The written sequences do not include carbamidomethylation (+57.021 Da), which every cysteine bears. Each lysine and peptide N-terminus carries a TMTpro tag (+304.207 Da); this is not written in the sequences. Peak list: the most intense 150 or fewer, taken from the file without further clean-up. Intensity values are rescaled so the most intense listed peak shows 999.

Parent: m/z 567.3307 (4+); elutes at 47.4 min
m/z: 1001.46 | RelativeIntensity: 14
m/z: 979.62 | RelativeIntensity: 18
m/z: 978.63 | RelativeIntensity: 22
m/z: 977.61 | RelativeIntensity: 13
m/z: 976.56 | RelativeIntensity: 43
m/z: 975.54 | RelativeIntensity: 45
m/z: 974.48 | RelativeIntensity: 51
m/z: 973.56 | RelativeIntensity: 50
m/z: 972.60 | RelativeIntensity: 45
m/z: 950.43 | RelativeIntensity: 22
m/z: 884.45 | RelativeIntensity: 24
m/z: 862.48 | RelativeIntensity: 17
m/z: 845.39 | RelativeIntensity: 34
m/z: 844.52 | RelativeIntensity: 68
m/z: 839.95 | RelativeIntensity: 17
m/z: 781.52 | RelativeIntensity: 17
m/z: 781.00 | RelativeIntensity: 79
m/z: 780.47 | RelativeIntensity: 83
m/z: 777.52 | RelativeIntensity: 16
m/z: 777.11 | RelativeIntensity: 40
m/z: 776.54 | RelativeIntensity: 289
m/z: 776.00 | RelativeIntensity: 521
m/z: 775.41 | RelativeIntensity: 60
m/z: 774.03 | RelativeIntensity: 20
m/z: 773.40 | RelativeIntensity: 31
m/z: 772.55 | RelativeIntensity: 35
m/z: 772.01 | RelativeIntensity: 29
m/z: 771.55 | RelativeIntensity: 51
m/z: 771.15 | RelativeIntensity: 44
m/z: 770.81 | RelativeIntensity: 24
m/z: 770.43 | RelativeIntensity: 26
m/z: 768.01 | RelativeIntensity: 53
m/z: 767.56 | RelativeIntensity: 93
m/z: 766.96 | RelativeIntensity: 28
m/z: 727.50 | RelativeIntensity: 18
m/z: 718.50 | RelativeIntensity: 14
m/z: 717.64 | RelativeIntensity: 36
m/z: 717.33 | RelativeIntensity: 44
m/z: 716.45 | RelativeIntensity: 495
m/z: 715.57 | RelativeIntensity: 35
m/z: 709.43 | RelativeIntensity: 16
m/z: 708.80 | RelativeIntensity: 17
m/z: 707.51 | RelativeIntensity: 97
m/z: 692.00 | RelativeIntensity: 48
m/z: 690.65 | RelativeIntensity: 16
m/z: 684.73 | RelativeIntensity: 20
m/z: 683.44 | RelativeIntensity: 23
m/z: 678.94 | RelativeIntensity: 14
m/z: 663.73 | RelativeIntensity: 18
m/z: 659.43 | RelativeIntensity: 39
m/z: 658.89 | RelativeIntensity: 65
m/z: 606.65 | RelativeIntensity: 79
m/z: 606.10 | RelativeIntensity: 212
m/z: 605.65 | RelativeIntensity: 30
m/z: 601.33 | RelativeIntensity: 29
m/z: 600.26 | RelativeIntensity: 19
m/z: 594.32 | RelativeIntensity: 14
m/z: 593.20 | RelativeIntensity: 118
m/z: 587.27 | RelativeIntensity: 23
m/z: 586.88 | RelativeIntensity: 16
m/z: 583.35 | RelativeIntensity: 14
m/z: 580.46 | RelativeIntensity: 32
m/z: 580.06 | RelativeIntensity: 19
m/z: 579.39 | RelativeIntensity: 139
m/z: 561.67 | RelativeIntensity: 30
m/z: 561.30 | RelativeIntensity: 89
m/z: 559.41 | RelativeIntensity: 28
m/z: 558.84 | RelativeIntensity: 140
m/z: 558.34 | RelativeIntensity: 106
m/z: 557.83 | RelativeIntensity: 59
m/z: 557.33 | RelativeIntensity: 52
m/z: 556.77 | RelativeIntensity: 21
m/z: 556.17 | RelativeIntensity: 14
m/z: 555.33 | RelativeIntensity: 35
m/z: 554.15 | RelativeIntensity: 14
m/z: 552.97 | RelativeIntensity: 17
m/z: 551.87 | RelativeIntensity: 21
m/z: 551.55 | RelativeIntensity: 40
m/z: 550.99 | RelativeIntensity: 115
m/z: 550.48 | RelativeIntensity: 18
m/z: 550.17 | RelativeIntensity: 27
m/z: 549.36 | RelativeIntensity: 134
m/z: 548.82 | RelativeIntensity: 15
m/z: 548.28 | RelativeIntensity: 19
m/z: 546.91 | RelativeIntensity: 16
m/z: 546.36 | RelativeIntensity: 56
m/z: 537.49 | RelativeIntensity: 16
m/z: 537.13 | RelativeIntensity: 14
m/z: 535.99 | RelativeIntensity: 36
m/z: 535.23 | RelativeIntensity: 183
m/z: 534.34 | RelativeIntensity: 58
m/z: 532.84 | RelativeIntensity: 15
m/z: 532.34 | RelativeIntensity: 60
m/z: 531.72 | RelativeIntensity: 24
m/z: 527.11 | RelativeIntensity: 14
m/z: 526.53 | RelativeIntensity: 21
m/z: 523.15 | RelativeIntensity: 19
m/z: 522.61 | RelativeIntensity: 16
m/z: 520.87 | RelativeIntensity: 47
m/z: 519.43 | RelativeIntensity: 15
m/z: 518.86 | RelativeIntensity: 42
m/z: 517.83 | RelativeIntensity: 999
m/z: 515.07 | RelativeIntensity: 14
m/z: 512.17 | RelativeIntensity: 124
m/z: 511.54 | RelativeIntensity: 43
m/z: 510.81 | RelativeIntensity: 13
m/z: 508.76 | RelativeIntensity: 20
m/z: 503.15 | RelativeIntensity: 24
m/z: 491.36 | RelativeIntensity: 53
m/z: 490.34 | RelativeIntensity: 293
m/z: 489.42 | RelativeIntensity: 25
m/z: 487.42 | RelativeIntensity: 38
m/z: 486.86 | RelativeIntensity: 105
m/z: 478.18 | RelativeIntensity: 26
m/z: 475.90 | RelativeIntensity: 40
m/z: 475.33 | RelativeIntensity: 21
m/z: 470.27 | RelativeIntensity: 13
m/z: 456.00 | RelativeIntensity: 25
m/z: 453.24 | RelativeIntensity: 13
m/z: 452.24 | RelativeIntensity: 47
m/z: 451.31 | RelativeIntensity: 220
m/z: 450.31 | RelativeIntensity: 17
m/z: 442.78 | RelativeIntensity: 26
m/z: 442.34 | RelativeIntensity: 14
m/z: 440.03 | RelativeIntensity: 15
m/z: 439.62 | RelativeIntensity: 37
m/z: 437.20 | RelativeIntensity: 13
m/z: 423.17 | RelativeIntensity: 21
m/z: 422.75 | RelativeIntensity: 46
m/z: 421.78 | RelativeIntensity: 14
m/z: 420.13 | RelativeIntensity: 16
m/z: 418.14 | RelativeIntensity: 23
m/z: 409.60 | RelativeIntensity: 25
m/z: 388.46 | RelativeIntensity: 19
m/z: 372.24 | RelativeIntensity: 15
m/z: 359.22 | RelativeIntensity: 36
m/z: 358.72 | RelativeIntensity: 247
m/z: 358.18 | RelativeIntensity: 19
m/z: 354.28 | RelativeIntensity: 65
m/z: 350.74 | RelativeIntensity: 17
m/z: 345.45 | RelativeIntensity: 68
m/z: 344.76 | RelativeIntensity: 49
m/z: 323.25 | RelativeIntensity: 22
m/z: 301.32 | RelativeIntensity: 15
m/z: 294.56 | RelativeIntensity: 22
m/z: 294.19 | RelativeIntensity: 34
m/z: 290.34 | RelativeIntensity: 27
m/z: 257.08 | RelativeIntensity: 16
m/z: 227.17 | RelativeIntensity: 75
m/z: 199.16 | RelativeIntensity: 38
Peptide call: GQPEPAKDQQQK [high]
Calculated monoisotopic mass: 2265.2899 Da
Explained intensity: 39%
Bonds covered: 6 of 11
Protein match: RNA-binding protein 28 (RBM28, Q9NW13)
Observed mass: 2265.294 Da
Order not fixed by the main ion series: G1-Q2, P3-E4, P5-A6, K7-Q9
Matched peaks:
  358.72 b4++
  451.31 y1
  452.24 y1 13C
  490.34 b2
  491.36 b2 13C
  517.83 y8+++
  579.39 y2
  593.20 y10+++
  707.51 y3
  716.45 b4 or b8++
  776.00 y8++
  780.47 b9++
  884.45 b6

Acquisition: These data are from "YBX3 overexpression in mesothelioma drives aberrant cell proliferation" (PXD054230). organism=Homo sapiens. Sample details: material: cultured cells; extract: OOPS interface (RNA-bound proteins); mixed conditions: mesothelioma patient-derived cell lines 7T, 8T, 13T and healthy primary control cells. The digesting enzyme was trypsin. Spectra from Orbitrap Fusion Lumos, fragmentation method CID. Fragment tolerance: 0.5 m/z.